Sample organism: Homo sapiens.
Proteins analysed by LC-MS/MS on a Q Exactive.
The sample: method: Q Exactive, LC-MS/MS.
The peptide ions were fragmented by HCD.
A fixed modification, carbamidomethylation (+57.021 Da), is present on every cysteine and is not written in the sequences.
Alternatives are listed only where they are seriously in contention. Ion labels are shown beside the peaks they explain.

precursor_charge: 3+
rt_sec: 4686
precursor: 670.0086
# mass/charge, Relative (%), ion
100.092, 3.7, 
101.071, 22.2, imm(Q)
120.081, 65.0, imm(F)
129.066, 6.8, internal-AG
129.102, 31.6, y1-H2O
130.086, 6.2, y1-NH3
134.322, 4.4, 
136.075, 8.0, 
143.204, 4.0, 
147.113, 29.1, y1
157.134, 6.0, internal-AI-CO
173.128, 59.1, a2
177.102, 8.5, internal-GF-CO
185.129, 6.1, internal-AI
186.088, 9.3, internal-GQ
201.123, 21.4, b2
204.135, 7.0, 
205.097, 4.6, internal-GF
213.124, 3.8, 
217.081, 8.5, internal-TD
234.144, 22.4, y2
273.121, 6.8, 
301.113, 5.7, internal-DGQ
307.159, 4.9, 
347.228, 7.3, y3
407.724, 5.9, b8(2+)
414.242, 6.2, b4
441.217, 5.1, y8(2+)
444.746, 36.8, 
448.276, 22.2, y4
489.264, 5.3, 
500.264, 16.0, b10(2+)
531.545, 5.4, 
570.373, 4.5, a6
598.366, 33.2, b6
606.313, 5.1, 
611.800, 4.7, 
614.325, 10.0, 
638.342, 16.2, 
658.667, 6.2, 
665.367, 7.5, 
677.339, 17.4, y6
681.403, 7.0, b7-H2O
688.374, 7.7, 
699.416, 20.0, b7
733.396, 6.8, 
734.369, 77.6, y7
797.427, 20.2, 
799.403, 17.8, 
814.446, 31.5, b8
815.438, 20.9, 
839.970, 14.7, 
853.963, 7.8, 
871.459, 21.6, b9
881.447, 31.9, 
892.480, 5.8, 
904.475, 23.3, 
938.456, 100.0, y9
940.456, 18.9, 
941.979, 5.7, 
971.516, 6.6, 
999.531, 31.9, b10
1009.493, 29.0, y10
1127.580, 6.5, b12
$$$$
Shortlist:
1. SLGRAITDGQAGFGNDTLSK, 99%
PTMs: none | Theoretical neutral mass: 2007.0021 Da | Precursor error: +0.9 ppm | Share of listed intensity explained: 70% | Cleavages seen: 15 of 19 | Organism: Homo sapiens | Order not shown by the fragments: S1-L2, G3-R4, A5-I6, N15-D16